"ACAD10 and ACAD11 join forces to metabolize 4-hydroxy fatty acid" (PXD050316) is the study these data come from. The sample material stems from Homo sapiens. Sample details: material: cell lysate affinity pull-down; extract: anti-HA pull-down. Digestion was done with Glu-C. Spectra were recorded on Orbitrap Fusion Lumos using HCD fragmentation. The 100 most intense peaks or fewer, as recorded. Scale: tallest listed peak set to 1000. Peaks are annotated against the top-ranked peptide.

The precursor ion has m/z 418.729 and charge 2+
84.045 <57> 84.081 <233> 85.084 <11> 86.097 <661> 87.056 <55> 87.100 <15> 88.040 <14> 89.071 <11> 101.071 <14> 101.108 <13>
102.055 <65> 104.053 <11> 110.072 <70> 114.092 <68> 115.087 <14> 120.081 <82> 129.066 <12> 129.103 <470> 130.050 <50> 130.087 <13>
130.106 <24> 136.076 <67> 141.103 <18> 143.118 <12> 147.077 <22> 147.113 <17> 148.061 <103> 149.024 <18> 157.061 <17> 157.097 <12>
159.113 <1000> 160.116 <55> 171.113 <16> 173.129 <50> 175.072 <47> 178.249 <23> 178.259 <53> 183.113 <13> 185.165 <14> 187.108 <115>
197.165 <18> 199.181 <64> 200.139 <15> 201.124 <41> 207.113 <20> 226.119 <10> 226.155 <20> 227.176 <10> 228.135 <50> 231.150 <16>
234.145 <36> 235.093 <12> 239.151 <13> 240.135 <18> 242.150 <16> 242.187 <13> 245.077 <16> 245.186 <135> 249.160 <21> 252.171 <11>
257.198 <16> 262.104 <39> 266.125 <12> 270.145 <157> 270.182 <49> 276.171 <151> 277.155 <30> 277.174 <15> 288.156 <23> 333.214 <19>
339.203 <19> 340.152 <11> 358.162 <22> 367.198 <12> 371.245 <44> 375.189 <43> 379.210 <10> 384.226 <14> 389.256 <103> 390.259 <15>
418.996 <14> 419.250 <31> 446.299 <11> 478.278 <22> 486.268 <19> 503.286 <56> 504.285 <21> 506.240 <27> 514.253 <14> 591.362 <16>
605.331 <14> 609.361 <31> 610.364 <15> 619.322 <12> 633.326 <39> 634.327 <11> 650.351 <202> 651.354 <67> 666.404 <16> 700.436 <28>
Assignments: 148.06 (y1 +E) | 262.10 (y2 +N) | 375.19 (y3 +L) | 503.29 (y4 +K) | 650.35 (y5 +F) | 187.11 (b2 +SV) | 130.05 (y1-H2O) | 245.08 (y2-NH3) | 358.16 (y3-NH3) | 633.33 (y5-NH3) | 159.11 (a2) | 200.14 (internal LN-CO) | 228.14 (internal LN) | 242.19 (internal KL) | 276.17 (internal FK) | 389.26 (internal FKL) | 84.05 (imm. E-H2O) | 84.08 (imm. K-NH3) | 86.10 (imm. L/I) | 87.06 (imm. N) | 101.11 (imm. K) | 102.06 (imm. E) | 120.08 (imm. F) | 85.08 (imm. K-NH3 isotope) | 87.10 (imm. L/I isotope) | 160.12 (a2 isotope) | 277.17 (internal FK isotope) | 390.26 (internal FKL isotope) | 504.29 (y4 isotope) | 634.33 (y5-NH3 isotope) | 651.35 (y5 isotope)
Top candidate: SVFKLNE
Conf.: near certain, 99%
Formula: C38H61N9O12
Intensity explained: 60%
Protein match: Eukaryotic translation initiation factor 6 (EIF6, P56537)
Residues: 220-226
Species: Homo sapiens
Observed mass: 835.443 Da
Order not shown by the fragments: S1-V2